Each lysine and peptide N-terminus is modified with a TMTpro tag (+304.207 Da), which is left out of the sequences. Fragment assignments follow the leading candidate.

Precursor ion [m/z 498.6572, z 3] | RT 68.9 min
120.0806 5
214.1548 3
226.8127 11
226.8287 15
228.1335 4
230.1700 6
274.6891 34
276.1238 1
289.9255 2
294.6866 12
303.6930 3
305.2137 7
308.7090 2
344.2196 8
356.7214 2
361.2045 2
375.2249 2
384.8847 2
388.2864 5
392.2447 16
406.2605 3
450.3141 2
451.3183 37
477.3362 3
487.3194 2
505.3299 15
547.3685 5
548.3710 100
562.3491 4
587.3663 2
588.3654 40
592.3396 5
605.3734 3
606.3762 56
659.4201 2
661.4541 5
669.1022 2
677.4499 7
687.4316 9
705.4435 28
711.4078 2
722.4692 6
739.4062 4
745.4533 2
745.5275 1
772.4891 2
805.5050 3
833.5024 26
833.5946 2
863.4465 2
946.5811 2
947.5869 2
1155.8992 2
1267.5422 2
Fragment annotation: 228.13: internal VQ | 274.69: y2 2+ | 305.21: intact tag | 392.24: b1 | 451.32: y1 | 477.34: a2 | 487.32: b2-H2O | 505.33: b2 | 548.37: y2 | 588.37: b3-H2O | 606.38: b3 | 661.45: y3 | 677.45: a4 | 687.43: b4-H2O | 705.44: b4 | 772.49: y4-NH3 | 805.51: a5 | 833.50: b5 | 946.58: b6
Peptide: SITVQLPK
Assignment confidence: 0.99
Modified residues: only the fixed ones | Mass error: +1.6 ppm | Matched intensity: 75% | Protein: Segregation and condensation protein A (scpA, Q6MLN1) | Location: 2-9 | Residues whose order the peaks leave open: none

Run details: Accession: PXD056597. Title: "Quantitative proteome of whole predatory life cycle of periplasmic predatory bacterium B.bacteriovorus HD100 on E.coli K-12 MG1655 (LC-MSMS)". The sample under study is from Bdellovibrio bacteriovorus HD100. The proteins were cleaved with trypsin. Instrument: Orbitrap Fusion Lumos.